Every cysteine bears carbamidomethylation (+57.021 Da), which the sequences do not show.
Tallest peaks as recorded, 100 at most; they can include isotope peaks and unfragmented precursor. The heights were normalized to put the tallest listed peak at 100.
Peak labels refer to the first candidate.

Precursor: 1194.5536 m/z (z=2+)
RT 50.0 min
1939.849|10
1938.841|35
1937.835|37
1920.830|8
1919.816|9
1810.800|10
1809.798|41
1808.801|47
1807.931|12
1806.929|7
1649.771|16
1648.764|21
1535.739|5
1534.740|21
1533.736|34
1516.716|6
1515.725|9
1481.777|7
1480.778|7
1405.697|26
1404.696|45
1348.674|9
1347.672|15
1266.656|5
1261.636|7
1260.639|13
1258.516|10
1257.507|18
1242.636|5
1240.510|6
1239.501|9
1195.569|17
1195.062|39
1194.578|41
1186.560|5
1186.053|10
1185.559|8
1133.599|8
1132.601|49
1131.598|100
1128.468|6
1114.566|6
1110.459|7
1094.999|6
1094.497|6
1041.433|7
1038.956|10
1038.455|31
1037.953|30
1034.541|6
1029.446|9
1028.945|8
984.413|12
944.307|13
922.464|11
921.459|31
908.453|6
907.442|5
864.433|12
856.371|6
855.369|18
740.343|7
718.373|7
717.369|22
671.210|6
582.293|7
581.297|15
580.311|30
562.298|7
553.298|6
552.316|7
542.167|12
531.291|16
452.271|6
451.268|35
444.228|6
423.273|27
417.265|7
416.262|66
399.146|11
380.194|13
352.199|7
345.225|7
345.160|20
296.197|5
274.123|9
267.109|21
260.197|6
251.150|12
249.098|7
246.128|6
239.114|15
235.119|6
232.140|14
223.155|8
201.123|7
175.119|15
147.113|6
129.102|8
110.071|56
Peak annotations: imm H = 110.071, y1 = 175.119, b2 = 201.123, int IH-CO = 223.155, y2 = 232.140, int HE-CO = 239.114, int HE-H2O = 249.098, int IH = 251.150, int HE = 267.109, b3-H2O = 296.197, y3 = 345.225, int TIH = 352.199, int IHE = 380.194, y4 = 416.262, y4 13C = 417.265, a4 = 423.273, b4 = 451.268, b4 13C = 452.271, y5 = 531.291, int HECD = 542.167, a5 = 552.316, b5-H2O = 562.298, b5 = 580.311, y6 = 717.369, y6 13C = 718.373, b6 = 740.343, b7 = 855.369, b7 13C = 856.371, y7 = 864.433, y8 = 921.459, y8 13C = 922.464, b8 = 984.413, y18-H2O^2 = 1028.945, y18-H2O^2 13C = 1029.446, y9 = 1034.541, y18^2 = 1037.953, y18^2 13C = 1038.455, y18^2 13C2 = 1038.956, b9 = 1041.433, y19^2 = 1094.497, y19^2 13C = 1094.999, b10-H2O = 1110.459, y10-NH3 = 1114.566, b10 = 1128.468, y10 = 1131.598, y10 13C = 1132.601, y10 13C2 = 1133.599, p-H2O^2 = 1185.559, p-H2O^2 13C = 1186.053, p-H2O^2 13C2 = 1186.560, b11-H2O = 1239.501, b11-H2O 13C = 1240.510, y11-H2O = 1242.636, b11 = 1257.507, b11 13C = 1258.516, y11 = 1260.639, y11 13C = 1261.636, y12 = 1347.672, y12 13C = 1348.674, y13 = 1404.696, y13 13C = 1405.697, y14-H2O = 1515.725, y14-H2O 13C = 1516.716, y14 = 1533.736, y14 13C = 1534.740, y14 13C2 = 1535.739, y15 = 1648.764, y15 13C = 1649.771, y16 = 1808.801, y16 13C = 1809.798, y16 13C2 = 1810.800, y17-H2O = 1919.816, y17-H2O 13C = 1920.830, y17 = 1937.835, y17 13C = 1938.841, y17 13C2 = 1939.849
Ranking:
1. VTIHECDEGSEPLGFWDALGR	99%
Mods: only the fixed ones | Molecular formula: C104H154N28O35S | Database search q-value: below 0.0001 | From protein: Supervillin (SVIL, O95425) | Species: Homo sapiens | Observed mass: 2387.093 Da | Residues whose order the peaks leave open: V1-T2

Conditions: Sample: Homo sapiens. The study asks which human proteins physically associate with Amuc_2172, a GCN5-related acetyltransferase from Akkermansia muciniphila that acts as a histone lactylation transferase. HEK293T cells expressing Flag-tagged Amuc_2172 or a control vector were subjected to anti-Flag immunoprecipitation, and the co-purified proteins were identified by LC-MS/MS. Sample conditions: strain: HEK293T; material: cells; genotype: control vector; treatment: control (empty vector); extract: anti-Flag immunoprecipitation. Proteins were digested with trypsin. Fragmentation: HCD; instrument: Orbitrap Fusion Lumos.